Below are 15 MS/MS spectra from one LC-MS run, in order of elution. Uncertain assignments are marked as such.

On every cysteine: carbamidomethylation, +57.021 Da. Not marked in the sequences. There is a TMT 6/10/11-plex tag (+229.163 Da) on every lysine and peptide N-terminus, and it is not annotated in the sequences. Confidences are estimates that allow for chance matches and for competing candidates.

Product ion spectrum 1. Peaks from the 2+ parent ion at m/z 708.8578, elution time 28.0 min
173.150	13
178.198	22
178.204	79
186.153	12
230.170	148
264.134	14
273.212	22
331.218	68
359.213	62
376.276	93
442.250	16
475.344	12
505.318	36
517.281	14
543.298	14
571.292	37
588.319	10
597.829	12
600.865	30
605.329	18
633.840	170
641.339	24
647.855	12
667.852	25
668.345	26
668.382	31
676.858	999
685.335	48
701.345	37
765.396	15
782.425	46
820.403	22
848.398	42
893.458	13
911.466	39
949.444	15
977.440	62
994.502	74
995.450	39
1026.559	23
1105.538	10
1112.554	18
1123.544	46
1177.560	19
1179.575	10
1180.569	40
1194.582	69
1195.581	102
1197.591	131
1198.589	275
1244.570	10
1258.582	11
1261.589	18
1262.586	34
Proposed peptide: EM(+15.99)ENYEK 90%
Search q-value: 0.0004; From protein: THO complex subunit 7 homolog (Thoc7, Q7TMY4); Residues whose order the peaks leave open: none
Interpreted peaks: 230.170: whole tag, 331.218: a1, 359.213: b1, 376.276: y1, 442.250: b2-CH4SO, 505.318: y2, 571.292: b3-CH4SO, 668.382: y3, 676.858: prec-CH4SO^2+, 685.335: b4-CH4SO, 765.396: y4-NH3, 782.425: y4, 848.398: b5-CH4SO, 893.458: y5-H2O, 911.466: y5, 977.440: b6-CH4SO, 994.502: y6-CH4SO

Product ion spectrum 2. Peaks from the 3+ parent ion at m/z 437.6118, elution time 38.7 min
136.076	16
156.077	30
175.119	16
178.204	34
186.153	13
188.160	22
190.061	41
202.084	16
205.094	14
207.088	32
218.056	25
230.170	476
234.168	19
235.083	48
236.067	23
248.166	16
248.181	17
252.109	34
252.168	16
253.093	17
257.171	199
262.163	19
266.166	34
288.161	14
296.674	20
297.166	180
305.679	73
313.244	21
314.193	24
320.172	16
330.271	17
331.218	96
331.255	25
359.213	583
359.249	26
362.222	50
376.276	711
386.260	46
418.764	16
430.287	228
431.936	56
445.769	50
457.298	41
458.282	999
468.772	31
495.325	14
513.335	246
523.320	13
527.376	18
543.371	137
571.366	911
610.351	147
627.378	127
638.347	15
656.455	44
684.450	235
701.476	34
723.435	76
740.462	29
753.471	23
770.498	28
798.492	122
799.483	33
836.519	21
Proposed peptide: EVLLNHK 99%
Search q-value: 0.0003; From protein: Cytochrome P450 2E1 (Cyp2e1, Q05421); Residues whose order the peaks leave open: none
Interpreted peaks: 230.170: whole tag, 252.109: internal-NH, 257.171: y2^2+, 305.679: y3-NH3^2+, 314.193: y3^2+, 331.218: a1, 359.213: b1, 359.249: y1-NH3, 362.222: y4-NH3^2+, 376.276: y1, 418.764: y5-NH3^2+, 430.287: a2, 431.936: prec-NH3^3+, 458.282: b2, 495.325: y2-H2O, 513.335: y2, 543.371: a3, 571.366: b3, 610.351: y3-NH3, 627.378: y3, 656.455: a4, 684.450: b4, 723.435: y4-NH3, 740.462: y4, 770.498: a5, 798.492: b5, 836.519: y5-NH3

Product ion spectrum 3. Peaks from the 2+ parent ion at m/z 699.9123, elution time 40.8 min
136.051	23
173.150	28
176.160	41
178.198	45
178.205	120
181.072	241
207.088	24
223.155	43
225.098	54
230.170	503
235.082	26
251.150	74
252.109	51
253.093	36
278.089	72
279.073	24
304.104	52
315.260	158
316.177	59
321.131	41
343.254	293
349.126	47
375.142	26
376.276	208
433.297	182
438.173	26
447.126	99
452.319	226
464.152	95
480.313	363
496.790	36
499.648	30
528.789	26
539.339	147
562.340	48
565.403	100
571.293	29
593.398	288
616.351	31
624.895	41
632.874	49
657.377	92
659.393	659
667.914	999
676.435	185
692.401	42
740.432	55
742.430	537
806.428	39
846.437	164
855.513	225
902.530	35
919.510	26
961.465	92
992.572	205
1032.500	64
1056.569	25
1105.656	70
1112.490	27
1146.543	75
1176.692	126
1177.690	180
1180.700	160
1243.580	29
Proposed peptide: LHLM(+15.99)PEGK 99%
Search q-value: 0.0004; From protein: Serine hydrolase BPHL (Bphl, Q8R164); Residues whose order the peaks leave open: none
Interpreted peaks: 230.170: whole tag, 315.260: a1, 343.254: b1, 376.276: y1, 433.297: y2, 452.319: a2, 480.313: b2, 496.790: y7-CH4SO^2+, 528.789: y7^2+, 562.340: y3, 565.403: a3, 593.398: b3, 659.393: y4, 667.914: prec-CH4SO^2+, 676.435: b4-CH4SO, 740.432: b4, 742.430: y5-CH4SO, 806.428: y5, 855.513: y6-CH4SO, 902.530: b6-CH4SO, 919.510: y6, 992.572: y7-CH4SO, 1056.569: y7

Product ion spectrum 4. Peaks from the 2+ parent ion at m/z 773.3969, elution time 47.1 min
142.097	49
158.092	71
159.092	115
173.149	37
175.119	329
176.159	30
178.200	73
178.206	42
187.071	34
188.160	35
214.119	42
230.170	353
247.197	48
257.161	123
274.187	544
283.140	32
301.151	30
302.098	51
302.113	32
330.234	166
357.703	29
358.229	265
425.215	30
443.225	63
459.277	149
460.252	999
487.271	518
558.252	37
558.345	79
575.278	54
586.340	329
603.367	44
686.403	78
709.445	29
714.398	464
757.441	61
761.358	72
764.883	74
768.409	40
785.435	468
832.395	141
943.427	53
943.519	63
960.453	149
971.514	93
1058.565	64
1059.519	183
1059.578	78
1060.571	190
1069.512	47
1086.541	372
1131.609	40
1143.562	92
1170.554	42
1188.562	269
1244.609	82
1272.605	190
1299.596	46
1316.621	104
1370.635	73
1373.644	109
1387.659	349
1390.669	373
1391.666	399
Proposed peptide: QEVQAWDGEVR 99%
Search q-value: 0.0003; From protein: Ubiquitin carboxyl-terminal hydrolase 5 (Usp5, P56399); Residues whose order the peaks leave open: none
Interpreted peaks: 158.092: y1-NH3, 159.092: immonium W, 175.119: y1, 187.071: internal-GE, 230.170: whole tag, 257.161: y2-NH3, 274.187: y2, 302.098: internal-DGE, 302.113: internal-WD, 330.234: a1, 358.229: b1, 443.225: y4-NH3, 459.277: a2, 460.252: y4, 487.271: b2, 558.252: y5-NH3, 558.345: a3, 575.278: y5, 586.340: b3, 686.403: a4, 714.398: b4, 757.441: a5, 761.358: y6, 764.883: prec-NH3^2+, 768.409: b5-NH3, 785.435: b5, 832.395: y7, 943.427: y8-NH3, 943.519: a6, 960.453: y8, 971.514: b6, 1059.519: y9, 1069.512: b7-NH3, 1086.541: b7, 1143.562: b8, 1170.554: y10-H2O, 1188.562: y10, 1244.609: a9, 1272.605: b9

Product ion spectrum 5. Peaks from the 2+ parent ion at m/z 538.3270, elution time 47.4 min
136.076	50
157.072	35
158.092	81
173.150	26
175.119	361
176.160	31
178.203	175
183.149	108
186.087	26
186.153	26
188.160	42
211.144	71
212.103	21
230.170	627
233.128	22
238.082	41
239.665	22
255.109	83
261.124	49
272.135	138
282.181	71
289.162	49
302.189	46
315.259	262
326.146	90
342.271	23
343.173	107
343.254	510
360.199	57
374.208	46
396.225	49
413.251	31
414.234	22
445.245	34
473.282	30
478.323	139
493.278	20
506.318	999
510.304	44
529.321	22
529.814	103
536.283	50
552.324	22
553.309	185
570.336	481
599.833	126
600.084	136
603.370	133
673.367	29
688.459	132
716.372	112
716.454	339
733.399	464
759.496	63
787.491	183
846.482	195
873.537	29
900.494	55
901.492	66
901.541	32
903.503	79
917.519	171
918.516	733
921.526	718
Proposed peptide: LYPIANR 99%
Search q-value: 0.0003; From protein: Cytochrome P450 3A11 (Cyp3a11, Q64459); Residues whose order the peaks leave open: none
Interpreted peaks: 136.076: immonium Y, 158.092: y1-NH3, 175.119: y1, 183.149: internal-PI-CO, 186.087: internal-AN, 211.144: internal-PI, 230.170: whole tag, 233.128: internal-YP-CO, 261.124: internal-YP, 272.135: y2-NH3, 282.181: internal-PIA, 289.162: y2, 315.259: a1, 343.173: y3-NH3, 343.254: b1, 360.199: y3, 374.208: internal-YPI, 396.225: internal-PIAN, 445.245: internal-YPIA, 473.282: y4, 478.323: a2, 506.318: b2, 529.321: prec-H2O^2+, 529.814: prec-NH3^2+, 553.309: y5-NH3, 570.336: y5, 603.370: b3, 688.459: a4, 716.372: y6-NH3, 716.454: b4, 733.399: y6, 759.496: a5, 787.491: b5, 873.537: a6, 901.541: b6

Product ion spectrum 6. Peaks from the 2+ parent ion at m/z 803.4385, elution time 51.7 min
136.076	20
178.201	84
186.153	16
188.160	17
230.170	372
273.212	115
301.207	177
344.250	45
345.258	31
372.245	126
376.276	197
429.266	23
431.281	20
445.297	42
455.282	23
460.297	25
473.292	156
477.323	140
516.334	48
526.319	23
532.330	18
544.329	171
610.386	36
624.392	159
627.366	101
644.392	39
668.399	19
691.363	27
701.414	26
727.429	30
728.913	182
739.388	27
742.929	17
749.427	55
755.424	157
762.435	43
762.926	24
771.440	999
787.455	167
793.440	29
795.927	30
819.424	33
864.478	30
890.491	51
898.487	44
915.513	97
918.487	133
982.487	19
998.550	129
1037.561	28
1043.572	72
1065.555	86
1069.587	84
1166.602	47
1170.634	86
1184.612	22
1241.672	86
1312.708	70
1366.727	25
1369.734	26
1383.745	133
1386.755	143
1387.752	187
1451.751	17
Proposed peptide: AATAM(+15.99)QYFTK 99%
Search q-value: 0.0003; From protein: GTP cyclohydrolase 1 (Gch1, Q05915); Residues whose order the peaks leave open: none
Interpreted peaks: 136.076: immonium Y, 230.170: whole tag, 273.212: a1, 301.207: b1, 344.250: a2, 372.245: b2, 376.276: y1, 445.297: a3, 455.282: b3-H2O, 460.297: y2-NH3, 473.292: b3, 477.323: y2, 516.334: a4, 526.319: b4-H2O, 544.329: b4, 624.392: y3, 627.366: b5-CH4SO, 691.363: b5, 755.424: b6-CH4SO, 771.440: prec-CH4SO^2+, 787.455: y4, 819.424: b6, 898.487: y5-NH3, 915.513: y5, 918.487: b7-CH4SO, 982.487: b7, 998.550: y6-CH4SO, 1065.555: b8-CH4SO, 1069.587: y7-CH4SO, 1166.602: b9-CH4SO, 1170.634: y8-CH4SO, 1241.672: y9-CH4SO

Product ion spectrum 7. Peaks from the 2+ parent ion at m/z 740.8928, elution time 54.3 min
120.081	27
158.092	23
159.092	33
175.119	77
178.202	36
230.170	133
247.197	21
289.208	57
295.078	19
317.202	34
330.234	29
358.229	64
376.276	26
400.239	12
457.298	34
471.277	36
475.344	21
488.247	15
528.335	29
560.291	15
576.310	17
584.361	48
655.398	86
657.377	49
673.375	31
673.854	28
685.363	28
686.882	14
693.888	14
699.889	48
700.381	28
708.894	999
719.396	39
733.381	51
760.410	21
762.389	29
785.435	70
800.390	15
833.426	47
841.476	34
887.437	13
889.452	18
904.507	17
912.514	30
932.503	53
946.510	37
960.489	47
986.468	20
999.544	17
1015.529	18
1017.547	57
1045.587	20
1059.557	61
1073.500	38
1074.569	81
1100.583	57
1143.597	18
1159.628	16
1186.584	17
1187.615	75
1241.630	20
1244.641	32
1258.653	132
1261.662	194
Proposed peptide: SM(+15.99)ALAWASSGVR 90%
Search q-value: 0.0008; From protein: Peroxisomal trans-2-enoyl-CoA reductase (Pecr, Q99MZ7); Residues whose order the peaks leave open: A7-V11
Interpreted peaks: 158.092: y1-NH3, 159.092: immonium W, 175.119: y1, 230.170: whole tag, 289.208: a1, 317.202: b1, 400.239: b2-CH4SO, 471.277: b3-CH4SO, 488.247: y5-NH3, 576.310: y6, 584.361: b4-CH4SO, 655.398: b5-CH4SO, 708.894: prec-CH4SO^2+, 719.396: b5, 762.389: y7, 833.426: y8, 841.476: b6-CH4SO, 912.514: b7-CH4SO, 946.510: y9, 999.544: y10-H2O, 1017.547: y10, 1100.583: y11-CH4SO, 1143.597: b10-CH4SO
Likely interfering peptide: QVAEQFLNM(+15.99)R [z=2] - 457.298: b2, 528.335: b3, 657.377: b4, 785.435: b5, 932.503: b6, 1045.587: b7, 1159.628: b8

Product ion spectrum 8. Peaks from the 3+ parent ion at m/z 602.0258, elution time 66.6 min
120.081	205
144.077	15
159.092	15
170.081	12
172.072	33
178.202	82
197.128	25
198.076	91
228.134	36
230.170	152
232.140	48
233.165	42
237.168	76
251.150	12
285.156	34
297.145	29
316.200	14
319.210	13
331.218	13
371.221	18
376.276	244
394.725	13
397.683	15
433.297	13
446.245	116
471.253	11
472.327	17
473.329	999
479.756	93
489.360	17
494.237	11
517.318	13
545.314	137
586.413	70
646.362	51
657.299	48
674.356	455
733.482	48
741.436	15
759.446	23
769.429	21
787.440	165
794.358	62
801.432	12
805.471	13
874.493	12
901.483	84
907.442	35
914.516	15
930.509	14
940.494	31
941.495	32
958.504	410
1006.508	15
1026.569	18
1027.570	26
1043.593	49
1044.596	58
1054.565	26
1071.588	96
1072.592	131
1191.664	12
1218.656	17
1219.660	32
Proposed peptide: TDVEINGLFIPK 99%
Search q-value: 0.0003; From protein: Cytochrome P450 3A13 (Cyp3a13, Q64464); Residues whose order the peaks leave open: none
Interpreted peaks: 120.081: immonium F, 144.077: internal-NG-CO, 172.072: internal-NG, 228.134: internal-IN, 230.170: whole tag, 237.168: y2^2+, 285.156: internal-ING, 331.218: b1, 376.276: y1, 446.245: b2, 473.329: y2, 517.318: a3, 545.314: b3, 586.413: y3, 646.362: a4, 674.356: b4, 733.482: y4, 759.446: a5, 769.429: b5-H2O, 787.440: b5, 901.483: b6, 930.509: a7, 940.494: b7-H2O, 941.495: b7-H2O 13C, 958.504: b7, 1043.593: a8, 1044.596: a8 13C, 1054.565: b8-NH3, 1071.588: b8, 1218.656: b9

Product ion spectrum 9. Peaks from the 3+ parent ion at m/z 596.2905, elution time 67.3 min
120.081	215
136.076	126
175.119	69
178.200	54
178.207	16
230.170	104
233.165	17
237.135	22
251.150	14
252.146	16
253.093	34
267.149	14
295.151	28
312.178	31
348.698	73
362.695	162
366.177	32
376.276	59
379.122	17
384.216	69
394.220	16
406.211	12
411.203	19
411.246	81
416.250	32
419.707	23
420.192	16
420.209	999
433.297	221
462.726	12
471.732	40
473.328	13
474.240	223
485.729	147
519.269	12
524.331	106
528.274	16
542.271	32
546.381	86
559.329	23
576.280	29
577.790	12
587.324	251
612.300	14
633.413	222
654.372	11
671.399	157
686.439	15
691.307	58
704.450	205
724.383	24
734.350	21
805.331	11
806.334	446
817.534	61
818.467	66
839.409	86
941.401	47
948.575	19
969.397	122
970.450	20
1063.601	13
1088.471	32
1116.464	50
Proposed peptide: WCDDYFFIVHR 99%
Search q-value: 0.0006; From protein: Oxygen-dependent coproporphyrinogen-III oxidase, mitochondrial (Cpox, P36552); Residues whose order the peaks leave open: none
Interpreted peaks: 120.081: immonium F, 136.076: immonium Y, 175.119: y1, 230.170: whole tag, 295.151: y2-NH3, 312.178: y2, 394.220: y3-NH3, 411.246: y3, 416.250: b1, 524.331: y4, 576.280: b2, 654.372: y5-NH3, 671.399: y5, 691.307: b3, 806.334: b4, 818.467: y6, 941.401: a5, 969.397: b5, 1088.471: a6, 1116.464: b6
Likely interfering peptide: EDLHDMLASLGK [z=3] - 376.276: y1, 433.297: y2, 474.240: b2, 546.381: y3, 587.324: b3, 633.413: y4, 704.450: y5, 724.383: b4, 817.534: y6, 839.409: b5, 948.575: y7, 970.450: b6, 1063.601: y8

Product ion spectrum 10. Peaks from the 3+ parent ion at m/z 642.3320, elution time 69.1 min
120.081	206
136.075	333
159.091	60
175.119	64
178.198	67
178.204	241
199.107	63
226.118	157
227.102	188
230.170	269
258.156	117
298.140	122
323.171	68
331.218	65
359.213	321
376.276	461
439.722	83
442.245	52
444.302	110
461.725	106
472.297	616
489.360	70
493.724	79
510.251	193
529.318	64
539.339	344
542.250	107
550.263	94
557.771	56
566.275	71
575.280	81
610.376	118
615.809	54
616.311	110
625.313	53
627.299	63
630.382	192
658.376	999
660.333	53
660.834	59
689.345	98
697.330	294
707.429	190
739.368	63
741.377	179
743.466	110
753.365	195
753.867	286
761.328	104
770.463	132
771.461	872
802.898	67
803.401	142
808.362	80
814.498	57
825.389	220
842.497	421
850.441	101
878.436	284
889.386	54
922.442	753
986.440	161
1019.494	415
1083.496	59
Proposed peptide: EIWLAPPQFYEM(+15.99)R 99%
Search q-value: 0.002; From protein: Acyl-coenzyme A diphosphatase NUDT19 (Nudt19, P11930); Residues whose order the peaks leave open: F9-M12
Interpreted peaks: 120.081: immonium F, 136.075: immonium Y, 159.091: immonium W, 175.119: y1, 226.118: internal-PQ, 230.170: whole tag, 258.156: y2-CH4SO, 323.171: internal-PPQ, 331.218: a1, 359.213: b1, 444.302: a2, 461.725: y7-CH4SO^2+, 472.297: b2, 493.724: y7^2+, 510.251: y8-CH4SO^2+, 542.250: y8^2+, 550.263: y4-CH4SO, 630.382: a3, 658.376: b3, 697.330: y5-CH4SO, 743.466: a4, 761.328: y5, 771.461: b4, 814.498: a5, 825.389: y6-CH4SO, 842.497: b5, 889.386: y6, 922.442: y7-CH4SO, 986.440: y7, 1019.494: y8-CH4SO, 1083.496: y8

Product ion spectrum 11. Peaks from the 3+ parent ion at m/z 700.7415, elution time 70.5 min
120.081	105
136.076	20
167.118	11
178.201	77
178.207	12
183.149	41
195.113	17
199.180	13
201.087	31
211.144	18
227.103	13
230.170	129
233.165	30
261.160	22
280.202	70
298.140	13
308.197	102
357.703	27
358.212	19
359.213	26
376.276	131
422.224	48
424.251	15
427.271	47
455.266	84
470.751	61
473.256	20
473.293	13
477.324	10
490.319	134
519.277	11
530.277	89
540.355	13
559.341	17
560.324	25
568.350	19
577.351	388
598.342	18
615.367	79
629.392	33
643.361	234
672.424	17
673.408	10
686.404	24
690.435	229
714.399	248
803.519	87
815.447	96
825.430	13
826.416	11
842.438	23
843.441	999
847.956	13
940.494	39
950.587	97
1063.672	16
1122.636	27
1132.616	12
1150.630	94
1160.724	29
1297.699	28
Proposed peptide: ENGIAEPPIFLLSNK 65%; or ENGIAEPPIFLISNK 30%
Interpreted peaks for the leading candidate: 120.081: immonium F, 167.118: internal-PP-CO, 183.149: internal-PI-CO, 195.113: internal-PP, 201.087: internal-AE, 211.144: internal-PI, 227.103: internal-EP, 230.170: whole tag, 233.165: internal-IF-CO, 261.160: internal-IF, 298.140: internal-AEP, 308.197: internal-PPI, 358.212: internal-PIF, 359.213: b1, 376.276: y1, 455.266: internal-PPIF, 473.256: b2, 473.293: y2-NH3, 490.319: y2, 530.277: b3, 559.341: y3-H2O, 560.324: y3-NH3, 568.350: internal-PPIFL, 577.351: y3, 615.367: a4, 629.392: y9^2+, 643.361: b4, 672.424: y4-H2O, 673.408: y4-NH3, 686.404: a5, 690.435: y4, 714.399: b5, 803.519: y5, 815.447: a6, 825.430: b6-H2O, 826.416: b6-NH3, 843.441: b6, 940.494: b7, 950.587: y6, 1063.672: y7, 1122.636: a9, 1132.616: b9-H2O, 1150.630: b9, 1160.724: y8, 1297.699: b10

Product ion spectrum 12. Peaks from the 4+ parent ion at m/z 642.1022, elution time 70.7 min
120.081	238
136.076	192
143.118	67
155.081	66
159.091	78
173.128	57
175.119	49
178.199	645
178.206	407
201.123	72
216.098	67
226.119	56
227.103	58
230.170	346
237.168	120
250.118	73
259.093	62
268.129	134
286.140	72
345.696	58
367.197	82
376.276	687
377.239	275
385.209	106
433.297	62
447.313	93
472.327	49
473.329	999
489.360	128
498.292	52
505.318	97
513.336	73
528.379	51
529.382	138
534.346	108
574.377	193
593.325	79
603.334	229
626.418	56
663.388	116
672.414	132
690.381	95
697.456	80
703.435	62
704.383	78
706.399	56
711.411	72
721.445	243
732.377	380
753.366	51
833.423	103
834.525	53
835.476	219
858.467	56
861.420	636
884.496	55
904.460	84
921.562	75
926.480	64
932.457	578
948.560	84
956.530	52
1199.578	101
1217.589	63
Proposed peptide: FPEEEAPSTVLSQSLFTPK 99%
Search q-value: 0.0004; From protein: Dolichyl-diphosphooligosaccharide--protein glycosyltransferase subunit 2 (Rpn2, Q9DBG6); Residues whose order the peaks leave open: P2-E3, P7-T9, V10-Q13
Interpreted peaks: 120.081: immonium F, 173.128: internal-TV-CO, 201.123: internal-TV, 216.098: internal-SQ, 227.103: internal-PE, 230.170: whole tag, 237.168: y2^2+, 259.093: internal-EE, 268.129: internal-PST-H2O, 286.140: internal-PST, 376.276: y1, 377.239: b1, 385.209: internal-PSTV, 473.329: y2, 498.292: internal-PSTVL, 574.377: y3, 603.334: b3, 703.435: y4-H2O, 704.383: a4, 721.445: y4, 732.377: b4, 833.423: a5, 834.525: y5, 861.420: b5, 904.460: a6, 921.562: y6, 932.457: b6, 1199.578: b9-H2O, 1217.589: b9

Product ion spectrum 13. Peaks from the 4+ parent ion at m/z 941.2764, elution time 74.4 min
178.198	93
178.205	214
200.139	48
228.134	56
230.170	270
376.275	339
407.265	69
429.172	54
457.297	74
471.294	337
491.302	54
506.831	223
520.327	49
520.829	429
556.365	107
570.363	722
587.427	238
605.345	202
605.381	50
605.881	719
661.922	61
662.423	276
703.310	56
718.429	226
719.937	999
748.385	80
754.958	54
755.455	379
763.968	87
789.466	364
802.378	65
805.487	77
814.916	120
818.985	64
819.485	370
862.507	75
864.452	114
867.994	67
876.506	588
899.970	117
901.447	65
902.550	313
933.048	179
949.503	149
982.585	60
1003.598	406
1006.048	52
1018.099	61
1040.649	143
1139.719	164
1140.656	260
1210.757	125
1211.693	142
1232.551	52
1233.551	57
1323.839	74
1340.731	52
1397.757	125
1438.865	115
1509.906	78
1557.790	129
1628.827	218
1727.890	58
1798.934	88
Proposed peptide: KPEQVVALDAQNIVAVACGEAHTLALNDK 99%
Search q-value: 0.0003; From protein: Probable E3 ubiquitin-protein ligase HERC4 (Herc4, Q6PAV2); Residues whose order the peaks leave open: P2-E3
Interpreted peaks: 200.139: internal-QV-CO, 228.134: internal-QV, 230.170: whole tag, 376.275: y1, 407.265: b3^2+, 429.172: internal-DAQN, 471.294: b4^2+, 491.302: y2, 520.829: b5^2+, 570.363: b6^2+, 587.427: b1, 605.345: y3, 605.881: b7^2+, 662.423: b8^2+, 718.429: y4, 719.937: b9^2+, 755.455: b10^2+, 789.466: y5, 814.916: y13^2+, 819.485: b11^2+, 864.452: y14^2+, 867.994: b12-NH3^2+, 876.506: b12^2+, 899.970: y15^2+, 902.550: y6, 933.048: b13^2+, 949.503: y16^2+, 982.585: b14^2+, 1003.598: y7, 1006.048: y17^2+, 1018.099: b15^2+, 1040.649: b5, 1139.719: b6, 1140.656: y8, 1210.757: b7, 1211.693: y9, 1323.839: b8, 1340.731: y10, 1397.757: y11, 1438.865: b9, 1509.906: b10, 1557.790: y12, 1628.827: y13, 1727.890: y14, 1798.934: y15

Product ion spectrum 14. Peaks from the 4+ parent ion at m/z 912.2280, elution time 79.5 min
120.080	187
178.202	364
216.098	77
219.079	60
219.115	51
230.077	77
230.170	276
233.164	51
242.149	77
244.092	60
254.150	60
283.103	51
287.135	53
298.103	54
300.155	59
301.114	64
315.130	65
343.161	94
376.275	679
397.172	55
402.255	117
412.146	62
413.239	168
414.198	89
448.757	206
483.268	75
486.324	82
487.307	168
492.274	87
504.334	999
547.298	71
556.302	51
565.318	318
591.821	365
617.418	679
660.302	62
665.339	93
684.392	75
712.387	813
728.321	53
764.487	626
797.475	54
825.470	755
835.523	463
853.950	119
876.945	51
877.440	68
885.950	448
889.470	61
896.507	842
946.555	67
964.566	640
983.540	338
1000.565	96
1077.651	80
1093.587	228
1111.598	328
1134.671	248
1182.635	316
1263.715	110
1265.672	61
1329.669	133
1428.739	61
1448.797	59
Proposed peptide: TAYFLASQAM(+15.99)VDNLALQDGQEGIEAFIQK 99%
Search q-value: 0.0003; From protein: Enoyl-CoA hydratase domain-containing protein 3, mitochondrial (Echdc3, Q9D7J9); Residues whose order the peaks leave open: T1-A2, D12-D18, G19-Q20
Interpreted peaks: 120.080: immonium F, 216.098: internal-SQ, 219.079: internal-AM(+15.99), 230.077: internal-DN, 230.170: whole tag, 242.149: internal-LQ, 244.092: internal-QD, 287.135: internal-ASQ, 300.155: internal-EGI, 301.114: internal-QDG, 315.130: internal-GQE, 343.161: internal-DNL, 376.275: y1, 402.255: b2, 414.198: internal-DNLA, 486.324: y2-H2O, 487.307: y2-NH3, 504.334: y2, 565.318: b3, 617.418: y3, 684.392: a4, 712.387: b4, 764.487: y4, 797.475: a5, 825.470: b5, 835.523: y5, 896.507: b6, 946.555: y6-H2O, 964.566: y6, 983.540: b7, 1077.651: y7, 1093.587: b8-H2O, 1111.598: b8, 1134.671: y8, 1182.635: b9, 1263.715: y9, 1265.672: b10-CH4SO, 1329.669: b10, 1428.739: b11, 1448.797: y11

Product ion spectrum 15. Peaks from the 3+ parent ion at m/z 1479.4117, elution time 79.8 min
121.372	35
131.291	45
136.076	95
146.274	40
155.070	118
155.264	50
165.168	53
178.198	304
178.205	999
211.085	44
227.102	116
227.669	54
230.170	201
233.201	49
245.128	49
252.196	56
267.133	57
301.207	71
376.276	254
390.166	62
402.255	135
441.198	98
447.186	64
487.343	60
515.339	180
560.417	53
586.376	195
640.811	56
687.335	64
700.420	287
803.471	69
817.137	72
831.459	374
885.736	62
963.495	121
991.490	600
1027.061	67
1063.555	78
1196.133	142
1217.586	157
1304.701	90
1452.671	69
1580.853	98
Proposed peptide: ATIANMCPEYGATAAFFPVDEVSIAYLLQTGREEDK 90%
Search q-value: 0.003; From protein: Cytoplasmic aconitate hydratase (Aco1, P28271); Residues whose order the peaks leave open: P8-E9, Y10-F17, P18-A25, Y26-L27, L28-Q29, T30-D35
Interpreted peaks: 136.076: immonium Y, 227.102: internal-PE, 230.170: whole tag, 245.128: internal-FP, 301.207: b1, 376.276: y1, 390.166: internal-PEY, 402.255: b2, 441.198: internal-PVDE, 447.186: internal-PEYG, 487.343: a3, 515.339: b3, 586.376: b4, 700.420: b5, 831.459: b6, 963.495: a7, 991.490: b7, 1063.555: y7, 1196.133: y19^2+, 1217.586: b9, 1304.701: y9, 1580.853: y11

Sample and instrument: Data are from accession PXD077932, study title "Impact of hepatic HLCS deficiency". The sample originates from Mus musculus. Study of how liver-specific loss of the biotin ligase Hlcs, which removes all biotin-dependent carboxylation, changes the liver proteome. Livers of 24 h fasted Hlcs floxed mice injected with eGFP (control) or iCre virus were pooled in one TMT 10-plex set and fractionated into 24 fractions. Experimental condition: run type: fraction series; material: liver; genotype: Hlcs floxed; time: 24 h fasted; tmt mix: eGFP-injected control and iCre-injected Hlcs liver knockout; fraction: 8. Digestion: trypsin. Setup: Orbitrap Fusion Lumos, HCD.